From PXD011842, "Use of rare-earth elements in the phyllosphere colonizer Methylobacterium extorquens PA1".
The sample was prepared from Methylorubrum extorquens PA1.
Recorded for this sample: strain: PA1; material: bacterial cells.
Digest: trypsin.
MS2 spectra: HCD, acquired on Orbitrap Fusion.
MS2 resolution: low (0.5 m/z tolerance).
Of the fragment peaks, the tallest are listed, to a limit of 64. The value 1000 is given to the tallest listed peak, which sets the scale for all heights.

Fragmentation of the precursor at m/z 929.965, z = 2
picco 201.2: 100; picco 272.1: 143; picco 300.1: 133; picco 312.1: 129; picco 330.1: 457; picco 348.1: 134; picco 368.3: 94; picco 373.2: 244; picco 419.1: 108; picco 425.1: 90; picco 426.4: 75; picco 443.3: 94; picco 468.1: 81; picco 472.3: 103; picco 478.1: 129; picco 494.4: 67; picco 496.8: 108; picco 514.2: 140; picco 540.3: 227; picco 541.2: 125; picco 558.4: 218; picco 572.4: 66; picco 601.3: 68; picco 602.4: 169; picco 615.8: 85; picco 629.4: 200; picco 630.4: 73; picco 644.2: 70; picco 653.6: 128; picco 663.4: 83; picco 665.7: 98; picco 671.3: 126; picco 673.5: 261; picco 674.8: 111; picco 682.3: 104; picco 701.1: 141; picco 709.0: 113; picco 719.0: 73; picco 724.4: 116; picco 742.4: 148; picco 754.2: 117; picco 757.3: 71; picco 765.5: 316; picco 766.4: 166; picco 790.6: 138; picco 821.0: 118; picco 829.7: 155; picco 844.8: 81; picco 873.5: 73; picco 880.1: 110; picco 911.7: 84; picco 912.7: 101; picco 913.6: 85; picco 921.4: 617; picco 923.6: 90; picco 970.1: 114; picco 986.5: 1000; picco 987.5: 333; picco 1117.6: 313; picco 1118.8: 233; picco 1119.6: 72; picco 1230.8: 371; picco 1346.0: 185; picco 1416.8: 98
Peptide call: EAELADLMPVKENAGSGK
Conf.: 99%
Chemical formula: C78H131N21O29S
Calculated monoisotopic mass: 1857.9142 Da
Share of listed intensity explained: 55%
Bond coverage: 10 of 17
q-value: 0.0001
Measured neutral mass: 1857.915 Da
Interpreted peaks:
y4 348.1
y5 419.1
y8 790.6
y10 986.5
y11 1117.6
y12 1230.8
y12++ 615.8
y13++ 673.5
y14 1416.8
y14++ 709.0
y15++ 765.5
b2 201.2
b3 330.1
b4 443.3
b5 514.2
b6 629.4
b7 742.4
b8 873.5
y7-H2O 644.2
b3-H2O 312.1
b4-H2O 425.1
b7-H2O 724.4
a6 601.3
precursor-H2O++ 921.4
b6 isotope 630.4
y10 isotope 987.5